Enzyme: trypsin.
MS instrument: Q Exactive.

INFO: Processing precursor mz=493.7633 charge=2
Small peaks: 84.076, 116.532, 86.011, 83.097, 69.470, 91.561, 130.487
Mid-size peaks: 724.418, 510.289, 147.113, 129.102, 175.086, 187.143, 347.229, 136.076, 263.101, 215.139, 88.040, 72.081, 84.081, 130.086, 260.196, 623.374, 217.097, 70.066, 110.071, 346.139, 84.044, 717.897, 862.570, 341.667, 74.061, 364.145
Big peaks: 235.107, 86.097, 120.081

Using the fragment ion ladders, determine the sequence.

From precursor m/z 493.7633 and charge 2+, the neutral mass comes to 985.512 Da.

Reading from the C-terminal end, the y series starts at water plus a proton (19.018):
y1 147.113: +128.095 = K
y2 260.196: +113.083 = L/I
y3 347.229: +87.033 = S
y4 510.289: +163.060 = Y
y5 623.374: +113.085 = L/I
y6 724.418: +101.044 = T
Delta (MH+ - last y): 262.10 = maybe D + F; order not shown

Stepping through the b ions from the N-terminus, beginning from a proton (1.007):
b2 263.101: +262.094 = maybe C(+45.99) + L/I, or D + F, or M + M; order not shown
b3 364.145: +101.044 = T

From these steps alone: {262.094}TLYSLK. L stands for leucine or isoleucine, which have the same mass.

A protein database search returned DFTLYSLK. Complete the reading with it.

DF weighs 262.095, for the gap of 262.094.
Calculated mass 985.512 Da; observed 985.512 Da.

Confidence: 0.99
Peak labels: {"imm T": 74.06, "imm K-NH3": 84.08, "imm L/I": 86.10, "a1+": 88.04, "imm F": 120.08, "y1-H2O+": 129.10, "y1-NH3+": 130.09, "imm Y": 136.08, "y1+": 147.11, "TL-CO internal": 187.14, "TL internal": 215.14, "a2+": 235.11, "y2+": 260.20, "b2+": 263.10, "b3-H2O+": 346.14, "y3+": 347.23, "b3+": 364.15, "y4+": 510.29, "y5+": 623.37, "y6+": 724.42}